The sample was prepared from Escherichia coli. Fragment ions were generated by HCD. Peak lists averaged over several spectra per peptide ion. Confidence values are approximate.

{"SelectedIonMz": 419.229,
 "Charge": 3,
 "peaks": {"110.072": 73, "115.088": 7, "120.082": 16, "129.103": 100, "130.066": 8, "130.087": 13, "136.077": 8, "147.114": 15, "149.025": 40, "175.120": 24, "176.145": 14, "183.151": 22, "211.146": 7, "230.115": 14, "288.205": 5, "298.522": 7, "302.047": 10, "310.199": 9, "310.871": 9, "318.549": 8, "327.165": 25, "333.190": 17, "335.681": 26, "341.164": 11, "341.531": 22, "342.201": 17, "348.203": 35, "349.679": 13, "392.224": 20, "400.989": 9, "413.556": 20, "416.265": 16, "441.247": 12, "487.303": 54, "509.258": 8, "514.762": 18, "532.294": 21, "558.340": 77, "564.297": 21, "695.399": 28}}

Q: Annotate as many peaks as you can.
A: y5 at 558.340, imm. H at 110.072, y4 at 487.303, y6^2 at 348.203, y6 at 695.399, y1 at 175.120, y9-64^2 at 532.294, y9^2 at 564.297, parent-17^3 at 413.556, y8^2 at 514.762, y3 at 416.265, b5^2 at 349.679, y7^2 at 441.247, b5-17^2 at 341.164, b2-17 at 211.146, y2 at 288.205

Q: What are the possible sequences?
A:
1) KVM(+15.99)WHAAQIR (prob. 0.99)

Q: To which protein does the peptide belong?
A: Glutathione reductase (gor, P06715), residues 51 to 60.

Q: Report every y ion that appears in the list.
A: y1, y2, y3, y4, y5, y6, y7, y8 and y9.

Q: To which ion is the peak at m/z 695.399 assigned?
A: m/z 695.399, ion y6, the last 6 residues (HAAQIR), charge 1+.